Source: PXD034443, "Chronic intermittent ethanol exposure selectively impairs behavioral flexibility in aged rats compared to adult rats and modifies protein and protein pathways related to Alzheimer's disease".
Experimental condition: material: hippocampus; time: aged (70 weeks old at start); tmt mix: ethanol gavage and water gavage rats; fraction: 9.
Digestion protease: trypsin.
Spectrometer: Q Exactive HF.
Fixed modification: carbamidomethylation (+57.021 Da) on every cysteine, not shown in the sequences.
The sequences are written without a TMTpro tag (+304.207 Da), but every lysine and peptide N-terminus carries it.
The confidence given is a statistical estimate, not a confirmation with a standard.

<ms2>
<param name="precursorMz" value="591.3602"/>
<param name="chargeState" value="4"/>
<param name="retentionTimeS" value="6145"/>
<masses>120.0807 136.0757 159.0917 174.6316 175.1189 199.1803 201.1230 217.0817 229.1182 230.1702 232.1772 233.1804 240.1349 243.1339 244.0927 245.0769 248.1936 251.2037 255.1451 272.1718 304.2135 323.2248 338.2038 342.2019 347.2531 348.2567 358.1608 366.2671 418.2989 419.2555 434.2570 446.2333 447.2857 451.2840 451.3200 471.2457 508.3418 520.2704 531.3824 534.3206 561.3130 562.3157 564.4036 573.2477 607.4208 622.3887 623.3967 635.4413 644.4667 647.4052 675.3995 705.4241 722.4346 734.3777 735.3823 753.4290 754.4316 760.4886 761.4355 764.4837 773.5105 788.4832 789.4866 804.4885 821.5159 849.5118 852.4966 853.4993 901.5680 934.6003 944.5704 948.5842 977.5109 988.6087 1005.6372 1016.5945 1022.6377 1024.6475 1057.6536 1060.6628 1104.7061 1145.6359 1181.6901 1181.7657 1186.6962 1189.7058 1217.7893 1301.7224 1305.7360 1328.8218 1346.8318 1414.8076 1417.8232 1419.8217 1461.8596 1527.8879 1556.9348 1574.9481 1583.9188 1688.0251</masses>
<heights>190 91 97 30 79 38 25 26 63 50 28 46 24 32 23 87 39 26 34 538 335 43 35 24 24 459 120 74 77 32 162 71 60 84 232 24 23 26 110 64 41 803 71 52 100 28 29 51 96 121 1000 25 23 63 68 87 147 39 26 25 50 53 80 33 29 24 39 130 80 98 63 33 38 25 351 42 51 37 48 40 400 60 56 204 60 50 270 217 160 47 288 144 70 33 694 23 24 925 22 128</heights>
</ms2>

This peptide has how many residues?
The peptide is 15 residues long.

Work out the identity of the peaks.
ion	m/z
y1	175.1189
y2	607.4208
y2++	304.2135
y4	821.5159
y5	934.6003
y6	1005.6372
y7	1104.7061
y8	1217.7893
y9	1346.8318
y10	1461.8596
y11	1574.9481
y12	1688.0251
b1	434.2570
b2	562.3157
b3	675.3995
b4	788.4832
b5	901.5680
b6	1016.5945
b7	1145.6359
y3-NH3	705.4241
y4-NH3	804.4885
y6-NH3	988.6087
y9-H2O	1328.8218
y11-H2O	1556.9348
a2	534.3206
a3	647.4052
a4	760.4886
int(LD-CO)	201.1230
int(DE-CO)	217.0817
int(LD)	229.1182
int(EL)	243.1339
int(DE)	245.0769
int(LLD)	342.2019
int(LDE)	358.1608
int(LLDE)	471.2457

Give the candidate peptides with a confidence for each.
EQLLLDELVALVDKR, probability 99%

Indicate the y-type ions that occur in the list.
y1, y2, y4, y5, y6, y7, y8, y9, y10, y11 and y12.

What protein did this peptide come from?
EH domain binding protein 1 (Ehbp1, F1LVX2), residues 1171 to 1185.

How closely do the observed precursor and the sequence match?
Since the calculated m/z is 591.3605, the error works out to -0.5 ppm.